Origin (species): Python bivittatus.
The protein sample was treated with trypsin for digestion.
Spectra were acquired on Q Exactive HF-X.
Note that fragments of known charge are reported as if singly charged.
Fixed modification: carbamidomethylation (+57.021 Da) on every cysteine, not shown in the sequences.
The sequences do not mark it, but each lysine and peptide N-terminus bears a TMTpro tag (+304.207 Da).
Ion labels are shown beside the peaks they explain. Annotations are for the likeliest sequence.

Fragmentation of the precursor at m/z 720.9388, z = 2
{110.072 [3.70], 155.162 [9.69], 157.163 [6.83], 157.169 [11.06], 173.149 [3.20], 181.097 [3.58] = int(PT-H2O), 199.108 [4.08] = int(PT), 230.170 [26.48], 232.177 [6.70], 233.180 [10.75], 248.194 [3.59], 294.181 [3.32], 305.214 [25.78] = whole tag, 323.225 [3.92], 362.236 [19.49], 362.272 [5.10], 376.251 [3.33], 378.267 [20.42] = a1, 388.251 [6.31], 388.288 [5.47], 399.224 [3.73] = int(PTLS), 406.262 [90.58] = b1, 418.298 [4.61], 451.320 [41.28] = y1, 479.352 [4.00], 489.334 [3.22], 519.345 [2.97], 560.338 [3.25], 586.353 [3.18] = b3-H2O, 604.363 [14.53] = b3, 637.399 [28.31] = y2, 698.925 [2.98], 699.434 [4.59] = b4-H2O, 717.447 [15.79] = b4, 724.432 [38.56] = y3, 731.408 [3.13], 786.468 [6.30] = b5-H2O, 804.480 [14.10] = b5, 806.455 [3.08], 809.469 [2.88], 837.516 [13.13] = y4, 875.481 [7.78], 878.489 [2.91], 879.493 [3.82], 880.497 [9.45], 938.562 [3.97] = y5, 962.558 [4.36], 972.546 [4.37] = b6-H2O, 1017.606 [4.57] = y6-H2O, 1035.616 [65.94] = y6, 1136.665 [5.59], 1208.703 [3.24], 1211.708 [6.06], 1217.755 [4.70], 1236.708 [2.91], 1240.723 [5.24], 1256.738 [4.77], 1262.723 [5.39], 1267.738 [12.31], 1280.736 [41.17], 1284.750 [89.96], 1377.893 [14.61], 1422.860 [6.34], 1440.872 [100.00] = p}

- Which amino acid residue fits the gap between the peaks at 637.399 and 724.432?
  The difference is 87.033, which corresponds to serine (S), residue mass 87.032.

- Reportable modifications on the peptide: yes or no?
  No, none to report.

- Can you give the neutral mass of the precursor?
  From (m/z − 1.00728) × 2 we get 1439.863 Da.

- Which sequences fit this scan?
  TPTLSWK
Conf.: 99%

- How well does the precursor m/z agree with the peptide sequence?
  Calculation gives m/z 720.9389, hence an error of -0.2 ppm.

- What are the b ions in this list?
  b1, b3, b4 and b5.

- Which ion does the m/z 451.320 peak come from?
  The peak at m/z 451.320 belongs to y1, i.e. the last residue (K), charge 1+.